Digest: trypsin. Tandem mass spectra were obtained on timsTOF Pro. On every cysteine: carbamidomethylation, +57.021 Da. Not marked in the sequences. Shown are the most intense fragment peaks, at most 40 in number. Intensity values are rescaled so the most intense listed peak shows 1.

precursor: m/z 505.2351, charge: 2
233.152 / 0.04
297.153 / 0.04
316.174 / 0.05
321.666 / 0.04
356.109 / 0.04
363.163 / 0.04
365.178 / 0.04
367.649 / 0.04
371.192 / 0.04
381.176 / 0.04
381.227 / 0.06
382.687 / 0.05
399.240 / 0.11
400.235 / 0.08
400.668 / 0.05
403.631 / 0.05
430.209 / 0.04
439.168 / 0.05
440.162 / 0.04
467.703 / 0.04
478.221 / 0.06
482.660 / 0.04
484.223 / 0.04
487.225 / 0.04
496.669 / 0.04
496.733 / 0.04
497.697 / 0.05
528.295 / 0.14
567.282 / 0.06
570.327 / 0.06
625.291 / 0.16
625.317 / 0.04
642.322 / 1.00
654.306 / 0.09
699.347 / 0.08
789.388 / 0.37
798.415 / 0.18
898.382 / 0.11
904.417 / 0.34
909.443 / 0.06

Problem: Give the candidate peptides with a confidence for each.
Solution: RIEQDFDS (0.95)

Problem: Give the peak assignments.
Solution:
* 642.322 = b5
* 789.388 = b6
* 904.417 = b7
* 625.291 = b5-NH3
* 399.240 = b3
* 381.227 = b3-H2O
* 321.666 = b5++
* 371.192 = int IEQ

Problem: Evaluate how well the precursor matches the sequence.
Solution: Calculated m/z: 505.2329; error: +4.4 ppm.